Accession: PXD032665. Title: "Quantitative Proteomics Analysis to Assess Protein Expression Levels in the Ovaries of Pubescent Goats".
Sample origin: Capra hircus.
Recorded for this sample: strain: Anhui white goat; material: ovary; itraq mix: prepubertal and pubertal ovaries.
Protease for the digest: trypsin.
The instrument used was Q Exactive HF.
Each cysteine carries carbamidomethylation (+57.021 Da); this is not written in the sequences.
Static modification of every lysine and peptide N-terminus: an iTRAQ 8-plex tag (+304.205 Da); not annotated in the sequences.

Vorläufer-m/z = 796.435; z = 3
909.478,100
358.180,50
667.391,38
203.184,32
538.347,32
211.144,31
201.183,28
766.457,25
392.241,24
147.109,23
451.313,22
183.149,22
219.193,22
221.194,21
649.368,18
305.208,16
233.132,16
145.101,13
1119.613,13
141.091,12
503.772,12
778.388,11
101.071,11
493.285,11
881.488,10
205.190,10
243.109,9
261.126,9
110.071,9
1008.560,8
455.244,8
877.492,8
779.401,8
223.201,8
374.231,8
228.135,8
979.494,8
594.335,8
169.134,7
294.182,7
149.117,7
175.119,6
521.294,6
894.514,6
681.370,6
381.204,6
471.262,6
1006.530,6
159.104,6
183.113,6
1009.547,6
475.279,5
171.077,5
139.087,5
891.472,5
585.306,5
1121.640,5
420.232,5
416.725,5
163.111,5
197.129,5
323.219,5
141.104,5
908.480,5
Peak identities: {"101.071": "Q immonium", "305.208": "intact tag", "358.180": "internal PLM(+15.99)", "392.241": "b1+", "451.313": "y1+", "471.262": "internal IPLM(+15.99)", "475.279": "b2-H2O+", "493.285": "b2+", "538.347": "y2+", "585.306": "internal PLM(+15.99)LN", "594.335": "b3+", "667.391": "y3+", "681.370": "b4+", "766.457": "y4+", "778.388": "b5-H2O+", "877.492": "y5-NH3+", "881.488": "a6+", "891.472": "b6-H2O+", "894.514": "y5+", "909.478": "b6+", "1006.530": "b7+", "1008.560": "y6+", "1119.613": "b8+", "1121.640": "y7+"}
Likeliest peptide: STTSDIPLM(+15.99)LNQVESK (almost certain, 99%)
Mods: oxidation on M9 | Calculated mass: 2386.2875 Da | Neutral mass: 2386.283 Da